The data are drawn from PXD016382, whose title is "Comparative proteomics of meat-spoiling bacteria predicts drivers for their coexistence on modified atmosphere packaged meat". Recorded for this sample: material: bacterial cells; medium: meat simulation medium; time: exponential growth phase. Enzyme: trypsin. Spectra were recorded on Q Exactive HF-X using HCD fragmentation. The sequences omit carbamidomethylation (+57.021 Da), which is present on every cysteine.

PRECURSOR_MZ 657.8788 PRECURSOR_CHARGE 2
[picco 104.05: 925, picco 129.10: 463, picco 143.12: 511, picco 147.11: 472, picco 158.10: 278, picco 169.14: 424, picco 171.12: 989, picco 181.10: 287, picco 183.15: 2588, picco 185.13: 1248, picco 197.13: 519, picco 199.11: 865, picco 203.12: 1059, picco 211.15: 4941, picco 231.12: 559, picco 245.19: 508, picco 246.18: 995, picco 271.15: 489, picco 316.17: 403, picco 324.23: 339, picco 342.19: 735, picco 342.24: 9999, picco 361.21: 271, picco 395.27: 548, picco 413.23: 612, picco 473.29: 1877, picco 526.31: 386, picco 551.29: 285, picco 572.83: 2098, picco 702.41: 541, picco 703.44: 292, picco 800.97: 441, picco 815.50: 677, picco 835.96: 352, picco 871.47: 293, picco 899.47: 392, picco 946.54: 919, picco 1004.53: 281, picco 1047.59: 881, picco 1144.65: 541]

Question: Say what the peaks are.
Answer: 572.83: y10++ | 246.18: y2 | 171.12: b2 | 104.05: immonium M | 946.54: y8 | 1047.59: y9 | 815.50: y7 | 702.41: y6 | 1144.65: y10 | 143.12: a2 | 147.11: y1 | 129.10: y1-H2O | 361.21: y3

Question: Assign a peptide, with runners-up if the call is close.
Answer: VAPTMLDLLDVK
Probability correct: 99%